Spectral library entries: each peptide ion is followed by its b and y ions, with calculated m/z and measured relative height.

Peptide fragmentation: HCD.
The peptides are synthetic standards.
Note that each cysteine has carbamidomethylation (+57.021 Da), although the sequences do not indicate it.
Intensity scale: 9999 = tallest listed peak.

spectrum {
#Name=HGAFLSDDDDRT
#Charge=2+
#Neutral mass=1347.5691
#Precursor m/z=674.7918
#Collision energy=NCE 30
# mass/charge Int. label
120.066 400 y1+
195.088 9999 b2+
266.125 5600 b3+
276.167 3300 y2+
391.194 6401 y3+
413.193 3899 b4+
506.221 2099 y4+
526.277 3200 b5+
542.233 200 y9++
606.262 300 y11++
613.309 500 b6+
615.263 1400 b11++
621.247 2300 y5+
728.336 800 b7+
736.274 1500 y6+
823.306 4899 y7+
843.363 800 b8+
936.391 4099 y8+
958.390 2300 b9+
1073.417 800 b10+
1083.459 4299 y9+
1154.496 5400 y10+
1211.517 8100 y11+
}

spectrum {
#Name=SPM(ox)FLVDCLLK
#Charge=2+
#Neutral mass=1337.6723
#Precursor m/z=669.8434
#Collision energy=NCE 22
# mass/charge Int. label
147.113 5000 y1+
260.197 3332 y2+
479.196 3332 b4+
533.312 3332 y4+
577.801 8334 y9++
592.280 5000 b5+
626.327 6664 y10++
648.339 6664 y5+
691.348 3332 b6+
747.407 9999 y6+
860.491 5000 y7+
1007.559 5000 y8+
1154.595 3332 y9+
1192.574 3332 b10+
}

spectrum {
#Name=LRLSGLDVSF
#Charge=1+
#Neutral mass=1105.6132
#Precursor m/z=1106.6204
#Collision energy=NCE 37
# mass/charge Int. label
166.086 200 y1+
253.118 400 y2+
270.192 1500 b2+
383.277 400 b3+
470.309 200 b4+
527.330 600 b5+
640.414 500 b6+
755.441 9999 b7+
854.509 400 b8+
941.541 700 b9+
993.536 300 y9+
}

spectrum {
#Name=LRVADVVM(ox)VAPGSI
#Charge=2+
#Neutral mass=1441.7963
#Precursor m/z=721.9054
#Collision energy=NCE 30
# mass/charge Int. label
132.102 200 y1+
219.134 1000 y2+
276.155 400 y3+
373.208 9999 y4+
377.235 300 b7++
440.298 100 b4+
444.245 1500 y5+
450.752 2700 b8++
500.286 600 b9++
535.805 200 b10++
555.325 500 b5+
654.393 400 b6+
753.462 1000 b7+
900.497 1500 b8+
999.566 1200 b9+
1070.603 7597 b10+
1224.677 200 b12+
}

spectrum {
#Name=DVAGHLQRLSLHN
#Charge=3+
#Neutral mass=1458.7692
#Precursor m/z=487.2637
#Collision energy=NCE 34
# mass/charge Int. label
133.061 3200 y1+
215.103 6401 b2+
270.120 3999 y2+
286.140 600 b3+
343.161 100 b4+
370.214 100 y6++
383.204 600 y3+
434.243 800 y7++
439.236 300 b8++
470.236 500 y4+
480.220 200 b5+
490.785 1500 y8++
495.778 400 b9++
539.294 1300 b10++
559.315 2500 y9++
583.320 300 y5+
587.826 4099 y10++
595.836 500 b11++
623.344 9999 y11++
664.365 300 b12++
672.878 100 y12++
739.421 300 y6+
867.480 800 y7+
980.564 700 y8+
}